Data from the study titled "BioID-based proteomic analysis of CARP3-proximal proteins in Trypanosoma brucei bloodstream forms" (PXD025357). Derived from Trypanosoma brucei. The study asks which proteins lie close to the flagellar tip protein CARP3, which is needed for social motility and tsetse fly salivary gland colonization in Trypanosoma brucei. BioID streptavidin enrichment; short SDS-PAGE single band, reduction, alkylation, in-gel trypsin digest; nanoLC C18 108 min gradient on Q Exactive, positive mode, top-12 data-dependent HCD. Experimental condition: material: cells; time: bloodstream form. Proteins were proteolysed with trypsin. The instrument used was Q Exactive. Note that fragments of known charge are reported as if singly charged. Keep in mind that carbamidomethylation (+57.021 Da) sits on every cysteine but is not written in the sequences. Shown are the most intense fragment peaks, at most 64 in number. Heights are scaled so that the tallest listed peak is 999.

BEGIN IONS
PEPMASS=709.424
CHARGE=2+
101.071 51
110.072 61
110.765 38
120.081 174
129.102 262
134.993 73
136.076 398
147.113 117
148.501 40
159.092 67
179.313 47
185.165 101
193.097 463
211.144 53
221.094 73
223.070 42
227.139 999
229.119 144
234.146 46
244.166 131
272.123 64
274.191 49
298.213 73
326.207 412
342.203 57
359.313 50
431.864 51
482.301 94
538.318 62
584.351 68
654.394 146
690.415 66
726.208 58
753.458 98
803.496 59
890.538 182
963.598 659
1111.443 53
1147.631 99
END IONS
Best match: (ac)-ALVEPLVGHLLSK
Reliability: almost certain, 99%
Other contenders: none close
Modifications: acetylation on the N-terminus
Monoisotopic mass: 1416.8341 Da
Explained intensity: 57%
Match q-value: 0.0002
Organism: Trypanosoma brucei
Residues the ladder does not order: A1-L2, P5-L6, G8-L11
Peak identities: 110.072 is imm H | 129.102 is y1-18 | 147.113 is y1 | 211.144 is internal-PL | 227.139 is b2 | 229.119 is internal-VE | 234.146 is y2 | 298.213 is a3 | 326.207 is b3 | 342.203 is internal-LVE | 482.301 is y9^2 | 538.318 is y10-17^2 | 654.394 is y6 | 753.458 is y7 | 963.598 is y9